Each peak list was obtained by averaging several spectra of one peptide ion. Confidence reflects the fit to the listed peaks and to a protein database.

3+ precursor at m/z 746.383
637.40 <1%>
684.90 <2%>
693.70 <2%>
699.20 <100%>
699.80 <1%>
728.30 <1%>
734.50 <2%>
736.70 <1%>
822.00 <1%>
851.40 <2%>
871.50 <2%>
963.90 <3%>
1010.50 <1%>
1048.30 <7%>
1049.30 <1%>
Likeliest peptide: AAPANAVTFYVYETVSQHIR
Confidence: tentative
Alternative assignments: none
Peak labels: 699.20: b13(2+) or y18(3+), 871.50: y14(2+), 963.90: y16(2+), 1048.30: y18(2+)

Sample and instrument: Sample source (organism): Schizosaccharomyces pombe. The data were collected using CID fragmentation. Fragments were measured at unit resolution, so match them within 0.5 m/z.